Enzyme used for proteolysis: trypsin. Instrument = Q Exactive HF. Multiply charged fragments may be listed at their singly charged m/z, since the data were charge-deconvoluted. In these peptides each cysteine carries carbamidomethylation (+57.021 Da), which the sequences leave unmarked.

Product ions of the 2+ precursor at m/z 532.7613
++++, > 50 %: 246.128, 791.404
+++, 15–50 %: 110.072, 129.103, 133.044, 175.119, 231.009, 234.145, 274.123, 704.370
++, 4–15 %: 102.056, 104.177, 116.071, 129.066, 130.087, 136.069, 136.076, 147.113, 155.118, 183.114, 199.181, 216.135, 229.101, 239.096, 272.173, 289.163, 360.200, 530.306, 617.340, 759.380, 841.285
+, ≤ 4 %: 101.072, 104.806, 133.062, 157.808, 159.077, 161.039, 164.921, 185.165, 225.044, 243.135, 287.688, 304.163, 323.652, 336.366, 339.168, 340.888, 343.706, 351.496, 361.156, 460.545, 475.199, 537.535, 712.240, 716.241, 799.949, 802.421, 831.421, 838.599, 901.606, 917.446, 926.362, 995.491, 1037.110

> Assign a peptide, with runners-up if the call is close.
CLSSSAVANR - 0.99

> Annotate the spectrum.
* 175.119 = y1
* 289.163 = y2
* 360.200 = y3
* 530.306 = y5
* 617.340 = y6
* 704.370 = y7
* 791.404 = y8
* 274.123 = b2
* 361.156 = b3
* 133.044 = a1
* 246.128 = a2
* 159.077 = internal SA

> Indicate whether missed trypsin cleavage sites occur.
No.